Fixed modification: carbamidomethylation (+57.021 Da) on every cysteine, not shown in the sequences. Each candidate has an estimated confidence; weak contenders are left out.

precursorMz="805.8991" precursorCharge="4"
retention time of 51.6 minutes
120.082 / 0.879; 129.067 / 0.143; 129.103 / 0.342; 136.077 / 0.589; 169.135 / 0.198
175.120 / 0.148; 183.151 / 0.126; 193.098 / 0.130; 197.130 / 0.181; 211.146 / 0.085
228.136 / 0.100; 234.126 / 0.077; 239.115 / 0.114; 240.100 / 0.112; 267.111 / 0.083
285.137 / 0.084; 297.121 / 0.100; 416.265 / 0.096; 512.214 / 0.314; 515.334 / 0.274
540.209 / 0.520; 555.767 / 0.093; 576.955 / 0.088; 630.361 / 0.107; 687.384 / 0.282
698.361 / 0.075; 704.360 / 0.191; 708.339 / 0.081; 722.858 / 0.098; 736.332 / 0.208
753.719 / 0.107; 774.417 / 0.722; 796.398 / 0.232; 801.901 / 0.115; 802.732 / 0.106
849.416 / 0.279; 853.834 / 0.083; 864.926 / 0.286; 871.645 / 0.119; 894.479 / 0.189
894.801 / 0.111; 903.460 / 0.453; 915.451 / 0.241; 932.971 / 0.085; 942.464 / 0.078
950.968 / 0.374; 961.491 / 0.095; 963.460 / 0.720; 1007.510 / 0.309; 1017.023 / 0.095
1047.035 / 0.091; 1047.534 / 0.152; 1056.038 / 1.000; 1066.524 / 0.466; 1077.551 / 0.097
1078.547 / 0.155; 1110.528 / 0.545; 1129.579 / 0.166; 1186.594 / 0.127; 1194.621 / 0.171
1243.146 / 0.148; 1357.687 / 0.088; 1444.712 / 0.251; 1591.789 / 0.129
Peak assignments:
y18²⁺	1056.038
F immonium	120.082
y7	774.417
b9	963.460
Y immonium	136.077
b10	1110.528
b5	540.209
y9	1066.524
y8	903.460
y16²⁺	950.968
a5	512.214
y17²⁺	1007.510
y14²⁺	864.926
y6	687.384
b8	849.416
y4	515.334
y12	1444.712
y15²⁺	915.451
y13²⁺	796.398
b7	736.332
internal PV-CO	169.135
y18³⁺	704.360
internal PV	197.130
y10	1194.621
y19²⁺	1129.579
y18-NH3²⁺	1047.534
y1	175.120
y21²⁺	1243.146
y13	1591.789
y20²⁺	1186.594
internal PL-CO	183.151
internal TH	239.115
y5	630.361
internal IN	228.136
y12²⁺	722.858
y3	416.265
b10²⁺	555.767
y18-H2O²⁺	1047.035
y11	1357.687
y14³⁺	576.955
internal PL	211.146
internal HF	285.137
internal EH	267.111
a7	708.339
y16-NH3²⁺	942.464
Match: GSEEHPVINFPLATHFSYKYESGDVLQR
Match confidence: 0.99
Modified residues: none | Elemental formula: C146H214N38O45 | Explained intensity: 84% | From protein: Single-stranded DNA-binding protein, mitochondrial (LOC113508427, A0A7E5X262) | Precursor neutral mass: 3219.567 Da | Residues whose order the peaks leave open: G1-H5, P6-V7, L26-Q27

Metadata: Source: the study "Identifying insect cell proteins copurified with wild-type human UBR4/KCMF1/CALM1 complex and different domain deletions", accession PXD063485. Organism: Trichoplusia ni. Experimental condition: strain: High Five cells; material: purified recombinant human UBR4/KCMF1/CALM1 complex with copurified insect proteins; extract: HisTrap affinity and size-exclusion purification. Protease for the digest: trypsin. The instrument in this experiment was Orbitrap Exploris 480; ions were fragmented by HCD.